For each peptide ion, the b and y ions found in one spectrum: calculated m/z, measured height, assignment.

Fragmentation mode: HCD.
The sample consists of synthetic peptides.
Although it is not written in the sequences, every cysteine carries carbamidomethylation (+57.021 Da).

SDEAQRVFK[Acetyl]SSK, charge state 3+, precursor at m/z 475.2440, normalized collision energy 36
• 147.113 → 59 y1;
• 203.066 → 95 b2;
• 234.145 → 62 y2;
• 321.177 → 71 y3;
• 332.109 → 12 b3;
• 344.156 → 2 b6²⁺;
• 447.264 → 18 y7²⁺;
• 491.282 → 43 y4;
• 511.293 → 38 y8²⁺;
• 546.812 → 100 y9²⁺;
• 611.333 → 99 y10²⁺;
• 638.351 → 33 y5;
• 668.846 → 46 y11²⁺;
• 687.306 → 3 b6;
• 737.419 → 15 y6;
• 893.520 → 11 y7;
• 1021.579 → 8 y8;
• 1092.616 → 6 y9;
• 1103.548 → 7 b9;
• 1190.580 → 3 b10

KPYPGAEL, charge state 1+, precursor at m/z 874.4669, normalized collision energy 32
• 226.155 → 6 b2;
• 389.218 → 34 b3;
• 486.256 → 100 y5;
• 543.293 → 3 b5;
• 614.330 → 9 b6;
• 649.319 → 21 y6;
• 743.372 → 9 b7;
• 746.372 → 10 y7

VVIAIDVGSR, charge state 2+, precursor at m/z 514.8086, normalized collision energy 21
• 175.119 → 2 y1;
• 199.144 → 71 b2;
• 262.151 → 2 y2;
• 312.228 → 24 b3;
• 319.172 → 9 y3;
• 383.265 → 24 b4;
• 415.740 → 57 y8²⁺;
• 418.241 → 7 y4;
• 465.274 → 5 y9²⁺;
• 496.349 → 9 b5;
• 533.268 → 29 y5;
• 611.376 → 2 b6;
• 646.352 → 40 y6;
• 717.389 → 55 y7;
• 830.473 → 100 y8;
• 929.541 → 3 y9

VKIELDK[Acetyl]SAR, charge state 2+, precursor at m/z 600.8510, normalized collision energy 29
• 175.119 → 4 y1;
• 228.171 → 37 b2;
• 333.188 → 4 y3;
• 341.255 → 14 b3;
• 470.297 → 3 b4;
• 503.294 → 14 y4;
• 551.317 → 34 y9²⁺;
• 618.321 → 16 y5;
• 698.408 → 3 b6;
• 731.405 → 25 y6;
• 860.447 → 52 y7;
• 973.531 → 100 y8

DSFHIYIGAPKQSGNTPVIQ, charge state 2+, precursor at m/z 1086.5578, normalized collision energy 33
• 147.076 → 17 y1;
• 260.160 → 29 y2;
• 456.282 → 23 y4;
• 487.194 → 100 b4;
• 557.329 → 2 y5;
• 600.278 → 68 b5;
• 763.341 → 45 b6;
• 815.426 → 1 y8;
• 876.425 → 22 b7;
• 907.447 → 2 b17²⁺;
• 933.446 → 11 b8;
• 943.484 → 2 y9;
• 956.981 → 2 b18²⁺;
• 1004.484 → 23 b9;
• 1013.523 → 1 b19²⁺;
• 1168.632 → 7 y11;
• 1229.631 → 2 b11;
• 1296.691 → 5 y13;
• 1409.775 → 1 y14

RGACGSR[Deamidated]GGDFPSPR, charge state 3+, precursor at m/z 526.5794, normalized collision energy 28
• 175.119 → 2 y1;
• 228.632 → 27 y4²⁺;
• 272.172 → 5 y2;
• 285.167 → 3 b3;
• 295.129 → 1 b6²⁺;
• 302.166 → 10 y5²⁺;
• 359.204 → 9 y3;
• 445.198 → 7 b4;
• 456.257 → 100 y4;
• 488.207 → 1 b10²⁺;
• 502.219 → 12 b5;
• 589.251 → 25 b6;
• 603.325 → 29 y5;
• 718.352 → 10 y6;
• 746.336 → 5 b7;
• 775.373 → 10 y7;
• 832.395 → 43 y8;
• 975.406 → 11 b10;
• 1122.474 → 3 b11

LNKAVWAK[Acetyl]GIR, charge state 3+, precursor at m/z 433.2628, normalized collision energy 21
• 175.119 → 14 y1;
• 228.134 → 19 b2;
• 258.169 → 20 y4²⁺;
• 288.203 → 6 y2;
• 293.687 → 14 y5²⁺;
• 345.224 → 81 y3;
• 356.711 → 21 b6²⁺;
• 386.727 → 54 y6²⁺;
• 392.229 → 14 b7²⁺;
• 427.266 → 20 b4;
• 477.282 → 5 b8²⁺;
• 505.793 → 5 b9²⁺;
• 515.330 → 74 y4;
• 526.335 → 37 b5;
• 535.827 → 42 y9²⁺;
• 586.367 → 71 y5;
• 592.849 → 100 y10²⁺;
• 712.414 → 6 b6;
• 772.446 → 15 y6;
• 783.451 → 8 b7;
• 942.552 → 7 y8

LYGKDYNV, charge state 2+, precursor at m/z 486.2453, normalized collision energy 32
• 118.086 → 20 y1;
• 232.129 → 10 y2;
• 277.155 → 15 b2;
• 395.193 → 4 y3;
• 577.298 → 9 b5;
• 638.314 → 9 y5;
• 695.336 → 100 y6;
• 740.361 → 9 b6;
• 854.404 → 12 b7;
• 858.399 → 53 y7